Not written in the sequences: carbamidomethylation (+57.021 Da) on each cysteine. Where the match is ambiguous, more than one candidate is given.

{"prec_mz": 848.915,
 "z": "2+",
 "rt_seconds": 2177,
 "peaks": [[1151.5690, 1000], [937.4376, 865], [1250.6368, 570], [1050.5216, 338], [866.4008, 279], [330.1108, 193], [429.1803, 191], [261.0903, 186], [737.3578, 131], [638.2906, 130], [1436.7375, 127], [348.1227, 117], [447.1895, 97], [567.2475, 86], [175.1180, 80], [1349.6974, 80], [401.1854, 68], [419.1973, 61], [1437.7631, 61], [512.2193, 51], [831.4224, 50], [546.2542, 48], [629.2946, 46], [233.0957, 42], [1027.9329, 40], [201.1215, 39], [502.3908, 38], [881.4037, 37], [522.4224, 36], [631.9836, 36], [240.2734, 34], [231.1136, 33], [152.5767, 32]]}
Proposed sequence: MESVVTIAEVANYDR
Confidence in the match: 99%
Calculated monoisotopic mass: 1695.8138 Da; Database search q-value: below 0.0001; Protein match: ADP-dependent (S)-NAD(P)H-hydrate dehydratase (nnr, A0A0D8FWW0); Protein positions: 1-15; Observed mass: 1695.815 Da
Peak annotations:
m/z 1151.57: y(10)
m/z 937.44: y(8)
m/z 1250.64: y(11)
m/z 1050.52: y(9)
m/z 866.40: y(7)
m/z 330.11: b(3)-H2O
m/z 429.18: b(4)-H2O
m/z 261.09: b(2)
m/z 737.36: y(6)
m/z 638.29: y(5)
m/z 1436.74: y(13)
m/z 348.12: b(3)
m/z 447.19: b(4)
m/z 567.25: y(4)
m/z 175.12: y(1)
m/z 1349.70: y(12)
m/z 419.20: a(4)
m/z 831.42: b(8)
m/z 546.25: b(5)
m/z 629.29: b(6)-H2O
m/z 233.10: a(2)
m/z 201.12: internal-VT

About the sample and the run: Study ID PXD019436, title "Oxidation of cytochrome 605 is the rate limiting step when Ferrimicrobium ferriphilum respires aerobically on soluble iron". Sample species: Ferrimicrobium acidiphilum DSM 19497. Conditions of this sample: strain: DSM 19497; material: cells. The peptides come from proteins digested with trypsin. Tandem mass spectra were obtained on Orbitrap Fusion by means of HCD fragmentation.